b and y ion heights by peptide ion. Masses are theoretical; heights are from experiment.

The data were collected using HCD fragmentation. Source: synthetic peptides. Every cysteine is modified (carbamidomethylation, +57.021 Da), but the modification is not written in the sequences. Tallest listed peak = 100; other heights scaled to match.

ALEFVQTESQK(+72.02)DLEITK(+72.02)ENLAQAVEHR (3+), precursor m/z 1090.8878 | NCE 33
175.119 94 y(1)
185.128 99 b(2)
312.178 81 y(2)
314.171 100 b(3)
441.220 34 y(3)
461.239 37 b(4)
611.326 75 y(5)
739.385 44 y(6)
810.422 54 y(7)
1037.549 38 y(9)
1166.591 68 y(10)
1366.707 42 y(11)
1467.755 84 y(12)

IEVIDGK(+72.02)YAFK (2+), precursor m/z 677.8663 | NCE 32
243.134 100 b(2)
294.181 10 y(2)
342.202 21 b(3)
365.218 17 y(3)
393.213 3 y(6)^2+
528.282 8 y(4)
621.324 2 y(10)^2+
785.419 24 y(6)
827.451 2 b(7)
900.446 35 y(7)
1013.530 30 y(8)
1112.599 18 y(9)

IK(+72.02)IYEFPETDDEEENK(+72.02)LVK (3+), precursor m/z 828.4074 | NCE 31
147.113 81 y(1)
246.181 26 y(2)
314.207 100 b(2)
337.216 2 y(5)^2+
359.265 9 y(3)
401.737 1 y(6)^2+
427.292 55 b(3)
482.263 4 b(7)^2+
559.381 9 y(4)
597.308 1 b(9)^2+
673.424 22 y(5)
719.397 29 b(5)
802.467 40 y(6)
809.378 18 y(13)^2+
841.378 1 b(13)^2+
866.466 44 b(6)
882.912 2 y(14)^2+
931.509 41 y(7)
1060.552 14 y(8)
1119.520 6 b(17)^2+
1169.055 2 b(18)^2+
1175.579 27 y(9)
1290.606 17 y(10)
1308.636 1 b(10)
1391.654 18 y(11)
1520.696 4 y(12)
1810.791 1 b(14)

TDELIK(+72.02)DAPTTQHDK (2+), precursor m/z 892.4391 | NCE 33
147.113 8 y(1)
217.082 55 b(2)
262.140 9 y(2)
346.124 100 b(3)
399.199 27 y(3)
459.209 65 b(4)
527.257 12 y(4)
572.293 11 b(5)
628.305 17 y(5)
729.353 7 y(6)
826.405 75 y(7)
897.442 75 y(8)
1012.469 64 y(9)
1212.585 79 y(10)
1325.670 37 y(11)

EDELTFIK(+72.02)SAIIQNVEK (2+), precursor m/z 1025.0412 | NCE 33
147.113 27 y(1)
245.077 50 b(2)
276.155 18 y(2)
374.119 58 b(3)
375.224 11 y(3)
487.203 15 b(4)
489.267 33 y(4)
588.251 16 b(5)
601.343 9 y(10)^2+
617.325 47 y(5)
730.409 59 y(6)
731.419 9 y(12)^2+
735.320 21 b(6)
843.493 29 y(7)
914.531 29 y(8)
1001.563 79 y(9)
1048.520 8 b(8)
1201.679 100 y(10)
1314.763 49 y(11)
1461.831 43 y(12)
1562.879 26 y(13)

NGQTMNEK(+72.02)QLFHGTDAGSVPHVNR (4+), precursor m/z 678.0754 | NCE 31
145.085 7 y(2)^2+
172.072 26 b(2)
175.119 29 y(1)
289.159 14 y(8)^3+
289.162 14 y(2)
300.130 20 b(3)
311.675 56 y(5)^2+
351.181 1 y(10)^3+
361.209 3 y(6)^2+
388.230 7 y(3)
401.178 20 b(4)
433.236 14 y(8)^2+
449.557 1 y(13)^3+
525.289 40 y(4)
605.302 22 y(12)^2+
622.342 100 y(5)
673.832 12 y(13)^2+
688.680 1 y(18)^3+
747.366 16 y(14)^2+
779.359 6 b(13)^2+
803.908 5 y(15)^2+
804.057 6 y(21)^3+
829.883 1 b(14)^2+
865.464 10 y(8)
865.750 5 y(23)^3+
967.995 11 y(17)^2+
1032.516 11 y(18)^2+
1089.538 16 y(19)^2+
1152.576 4 y(11)
1209.597 5 y(12)
1216.563 1 b(10)
1493.724 1 y(14)

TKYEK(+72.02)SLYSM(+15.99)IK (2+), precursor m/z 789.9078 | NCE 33
147.113 50 y(1)
230.150 100 b(2)
260.197 27 y(2)
393.213 41 b(3)
405.206 13 b(6)^2+
407.232 17 y(3)
494.264 31 y(4)
657.328 26 y(5)
770.412 14 y(6)
857.444 29 y(7)
1057.560 12 y(8)

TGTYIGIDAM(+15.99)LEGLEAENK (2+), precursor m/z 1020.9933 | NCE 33
147.113 23 y(1)
159.076 19 b(2)
260.124 77 b(3)
261.156 37 y(2)
390.198 14 y(3)
423.187 49 b(4)
461.235 55 y(4)
536.271 11 b(5)
575.276 33 y(10)^2+
590.278 37 y(5)
593.293 19 b(6)
703.362 17 y(6)
760.384 72 y(7)
821.404 20 b(8)
889.426 36 y(8)
1002.510 46 y(9)
1149.546 26 y(10)
1220.583 33 y(11)
1335.610 53 y(12)
1505.715 100 y(14)
1618.799 15 y(15)

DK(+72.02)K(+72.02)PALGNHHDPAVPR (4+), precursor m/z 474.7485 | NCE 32
136.589 7 y(2)^2+
175.119 27 y(1)
186.124 1 y(3)^2+
258.637 10 b(3)^2+
270.169 52 y(5)^2+
272.172 49 y(2)
307.163 27 b(4)^2+
310.163 4 y(8)^3+
316.150 40 b(2)
342.682 4 b(5)^2+
371.240 15 y(3)
396.212 7 y(7)^2+
428.558 5 y(12)^3+
453.221 1 b(11)^3+
460.909 34 y(13)^3+
516.266 57 b(3)
521.763 12 y(9)^2+
539.330 100 y(5)
550.273 40 y(10)^2+
606.815 35 y(11)^2+
613.319 12 b(4)
621.815 4 b(10)^2+
642.334 24 y(12)^2+
654.357 19 y(6)
679.328 11 b(11)^2+
684.356 27 b(5)
690.860 15 y(13)^2+
727.855 2 b(12)^2+
763.373 5 b(13)^2+
791.416 11 y(7)
854.462 2 b(7)
1042.518 1 y(9)
1099.539 1 y(10)
1105.564 2 b(9)

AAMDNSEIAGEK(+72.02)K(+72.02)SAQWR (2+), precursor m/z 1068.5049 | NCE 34
175.119 17 y(1)
361.198 11 y(2)
389.149 5 b(4)
489.257 9 y(3)
503.192 4 b(5)
560.294 10 y(4)
647.326 25 y(5)
847.442 19 y(6)
1047.558 32 y(7)
1176.601 8 y(8)
1233.622 86 y(9)
1304.659 100 y(10)
1417.743 39 y(11)
1546.786 19 y(12)
1633.818 9 y(13)
1747.861 4 y(14)
1862.888 4 y(15)

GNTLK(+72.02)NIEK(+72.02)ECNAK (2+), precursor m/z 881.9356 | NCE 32
147.113 20 y(1)
172.072 37 b(2)
218.150 19 y(2)
273.119 100 b(3)
332.193 25 y(3)
386.203 21 b(4)
407.227 2 b(7)^2+
475.716 1 y(7)^2+
586.320 4 b(5)
621.266 1 y(5)
700.362 11 b(6)
745.880 9 y(11)^2+
813.446 6 b(7)
821.382 2 y(6)
942.489 2 b(8)
1490.752 1 y(11)
1545.721 1 b(12)

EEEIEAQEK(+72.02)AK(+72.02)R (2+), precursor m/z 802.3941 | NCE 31
175.119 53 y(1)
259.092 49 b(2)
375.235 30 y(2)
388.135 74 b(3)
446.272 32 y(3)
452.248 2 y(6)^2+
487.767 3 y(7)^2+
501.219 17 b(4)
608.830 2 y(9)^2+
630.262 11 b(5)
646.388 33 y(4)
673.352 1 y(10)^2+
701.299 7 b(6)
737.873 7 y(11)^2+
775.431 48 y(5)
903.489 50 y(6)
974.527 95 y(7)
1103.569 100 y(8)
1158.516 2 b(9)
1216.653 18 y(9)
1229.553 19 b(10)
1345.696 10 y(10)
1474.738 2 y(11)

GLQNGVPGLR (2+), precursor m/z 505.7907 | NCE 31
171.113 20 b(2)
175.119 29 y(1)
271.176 5 y(5)^2+
288.203 4 y(2)
299.171 10 b(3)
345.224 2 y(3)
420.738 2 y(8)^2+
442.277 100 y(4)
470.236 4 b(5)
541.346 9 y(5)
569.304 2 b(6)
598.367 32 y(6)
666.357 2 b(7)
712.410 57 y(7)
840.469 14 y(8)